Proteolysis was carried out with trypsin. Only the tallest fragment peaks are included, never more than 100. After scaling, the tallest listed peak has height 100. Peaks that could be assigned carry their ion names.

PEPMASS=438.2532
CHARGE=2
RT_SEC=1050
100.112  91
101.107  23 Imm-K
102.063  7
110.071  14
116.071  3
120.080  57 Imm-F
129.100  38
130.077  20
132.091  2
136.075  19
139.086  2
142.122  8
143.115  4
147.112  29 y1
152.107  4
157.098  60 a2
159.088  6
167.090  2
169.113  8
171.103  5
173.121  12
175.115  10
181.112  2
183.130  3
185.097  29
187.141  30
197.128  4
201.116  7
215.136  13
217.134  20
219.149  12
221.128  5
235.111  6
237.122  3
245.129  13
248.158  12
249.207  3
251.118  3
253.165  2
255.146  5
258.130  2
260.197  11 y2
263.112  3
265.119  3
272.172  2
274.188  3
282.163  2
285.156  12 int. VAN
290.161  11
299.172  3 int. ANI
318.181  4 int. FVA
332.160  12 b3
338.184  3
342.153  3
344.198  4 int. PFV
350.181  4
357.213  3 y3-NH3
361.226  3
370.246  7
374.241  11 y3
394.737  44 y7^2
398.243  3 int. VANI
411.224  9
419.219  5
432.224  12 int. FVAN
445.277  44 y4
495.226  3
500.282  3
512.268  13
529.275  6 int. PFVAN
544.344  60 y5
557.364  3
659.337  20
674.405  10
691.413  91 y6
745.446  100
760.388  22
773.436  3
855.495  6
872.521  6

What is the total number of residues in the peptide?
8 residues.

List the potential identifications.
SPFVANIK
ID confidence: confident

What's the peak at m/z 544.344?
The signal at m/z 544.344 is annotated y5: the last 5 residues (VANIK), charge 1+.

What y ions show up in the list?
y1, y2, y3, y4, y5, y6 and y7.

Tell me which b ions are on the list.
b3.